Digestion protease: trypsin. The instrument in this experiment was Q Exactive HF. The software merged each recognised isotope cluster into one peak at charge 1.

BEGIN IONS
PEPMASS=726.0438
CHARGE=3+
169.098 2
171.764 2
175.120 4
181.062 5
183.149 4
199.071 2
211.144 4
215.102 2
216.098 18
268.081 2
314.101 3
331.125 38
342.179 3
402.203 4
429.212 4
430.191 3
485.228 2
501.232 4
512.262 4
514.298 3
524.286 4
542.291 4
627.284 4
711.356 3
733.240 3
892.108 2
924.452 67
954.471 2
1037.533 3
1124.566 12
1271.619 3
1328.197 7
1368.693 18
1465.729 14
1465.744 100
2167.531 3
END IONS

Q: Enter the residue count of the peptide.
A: 20 residues.

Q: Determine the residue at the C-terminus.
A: That is arginine (R).

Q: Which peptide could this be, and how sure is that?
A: SQDVAPLPPFSLPSLDEAHR, probable

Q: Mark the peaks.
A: int. AP at 169.098, y1 at 175.120, int. PL-CO at 183.149, b2-NH3 at 199.071, int. PL at 211.144, int. DV at 215.102, b2 at 216.098, b3-NH3 at 314.101, b3 at 331.125, int. PPF at 342.179, int. PPFS at 429.212, b4 at 430.191, b5 at 501.232, y4 at 512.262, y5 at 627.284, b7 at 711.356, y8 at 924.452, y9 at 1037.533, y10 at 1124.566, y11 at 1271.619, y12 at 1368.693, y13 at 1465.744

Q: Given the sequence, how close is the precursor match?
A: The theoretical value, m/z 726.0393, yields a relative error of +6.2 ppm.

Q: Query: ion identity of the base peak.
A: m/z 1465.744 represents y13, namely the last 13 residues (PPFSLPSLDEAHR), charge 1+.

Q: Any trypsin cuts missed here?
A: No missed cleavages.

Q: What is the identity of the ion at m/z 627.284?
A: The signal at m/z 627.284 corresponds to y5, namely the last 5 residues (DEAHR), charge 1+.